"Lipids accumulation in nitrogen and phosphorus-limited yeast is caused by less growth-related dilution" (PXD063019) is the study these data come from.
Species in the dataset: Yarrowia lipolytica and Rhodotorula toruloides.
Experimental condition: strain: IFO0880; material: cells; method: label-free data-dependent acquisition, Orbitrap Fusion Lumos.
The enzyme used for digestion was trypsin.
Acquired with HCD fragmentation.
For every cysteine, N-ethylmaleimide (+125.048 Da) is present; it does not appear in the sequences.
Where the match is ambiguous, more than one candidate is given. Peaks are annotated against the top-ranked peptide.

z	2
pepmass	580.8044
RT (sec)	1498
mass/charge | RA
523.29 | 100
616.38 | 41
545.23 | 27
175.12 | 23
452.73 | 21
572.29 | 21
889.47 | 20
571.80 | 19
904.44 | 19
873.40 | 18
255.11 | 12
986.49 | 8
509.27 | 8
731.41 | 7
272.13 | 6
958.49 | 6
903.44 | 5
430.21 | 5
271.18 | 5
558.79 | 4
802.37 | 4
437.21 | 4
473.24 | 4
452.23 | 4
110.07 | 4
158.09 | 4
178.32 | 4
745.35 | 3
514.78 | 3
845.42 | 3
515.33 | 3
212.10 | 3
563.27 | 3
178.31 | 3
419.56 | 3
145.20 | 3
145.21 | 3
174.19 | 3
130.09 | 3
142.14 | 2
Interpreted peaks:
ion	m/z
y10++	523.29
y6	616.38
b5	545.23
y1	175.12
parent-NH3++	572.29
y9	889.47
parent-H2O++	571.80
b9	873.40
b2-NH3	255.11
b10	986.49
y7	731.41
b2	272.13
a10	958.49
b4	430.21
y2-NH3	271.18
b8	802.37
b9++	437.21
y1-NH3	158.09
b7	745.35
y10-NH3++	514.78
a9	845.42
y5	515.33
Top hit: DRSADTVGAIR - 99%
Mods: none | Elemental formula: C46H81N17O18 | Theoretical neutral mass: 1159.5945 Da | Mass error: -0.3 ppm | Intensity explained: 78% | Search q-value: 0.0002 | Measured neutral mass: 1159.594 Da | Residues whose order the peaks leave open: S3-A4